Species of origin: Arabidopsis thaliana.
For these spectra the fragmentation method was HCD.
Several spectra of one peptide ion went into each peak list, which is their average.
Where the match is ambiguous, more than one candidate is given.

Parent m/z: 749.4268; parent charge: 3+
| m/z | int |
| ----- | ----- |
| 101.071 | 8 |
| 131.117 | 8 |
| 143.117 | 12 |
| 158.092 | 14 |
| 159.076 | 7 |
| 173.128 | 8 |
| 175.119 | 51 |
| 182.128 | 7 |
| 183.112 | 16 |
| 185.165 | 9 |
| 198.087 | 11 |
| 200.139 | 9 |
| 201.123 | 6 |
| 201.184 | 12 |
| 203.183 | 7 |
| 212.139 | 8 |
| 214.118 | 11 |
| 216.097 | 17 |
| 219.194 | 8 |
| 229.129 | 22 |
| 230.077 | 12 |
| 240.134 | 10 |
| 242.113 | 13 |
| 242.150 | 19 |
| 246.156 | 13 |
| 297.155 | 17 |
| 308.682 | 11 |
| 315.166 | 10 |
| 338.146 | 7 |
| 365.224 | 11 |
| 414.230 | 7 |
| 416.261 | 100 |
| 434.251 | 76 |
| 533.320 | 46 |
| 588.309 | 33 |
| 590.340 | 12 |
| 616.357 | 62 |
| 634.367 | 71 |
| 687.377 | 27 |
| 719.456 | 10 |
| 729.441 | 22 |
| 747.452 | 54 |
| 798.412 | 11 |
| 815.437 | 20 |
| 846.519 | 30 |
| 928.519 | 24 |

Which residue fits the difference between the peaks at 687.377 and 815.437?
The residue mass of glutamine (Q) is 128.059, which matches the gap of 128.060.

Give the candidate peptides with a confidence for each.
1. [iTRAQ8plex]-EVTIVNTGTVLQVGDGIAR [99%]

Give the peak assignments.
ion	m/z
imm Q	101.071
y(1)-NH3	158.092
int TG	159.076
int VT-CO	173.128
y(1)	175.119
int VT-H2O	183.112
int NT-H2O	198.087
int VT	201.123
int VN	214.118
int NT	216.097
y(2)-NH3	229.129
int GDG	230.077
int LQ	242.150
y(2)	246.156
int VNT-H2O	297.155
int VNT	315.166
y(4)	416.261
b(1)	434.251
b(2)	533.320
y(6)	588.309
b(3)-H2O	616.357
b(3)	634.367
y(7)	687.377
a(4)	719.456
b(4)-H2O	729.441
b(4)	747.452
y(8)-NH3	798.412
y(8)	815.437
b(5)	846.519
y(9)	928.519

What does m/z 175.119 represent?
At m/z 175.119: y(1), corresponding to the last residue (R), charge 1+.

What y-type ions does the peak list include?
y1, y2, y4, y6, y7, y8 and y9.

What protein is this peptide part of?
ATP synthase subunit alpha, chloroplastic (atpA, P56757), residues 23 to 41.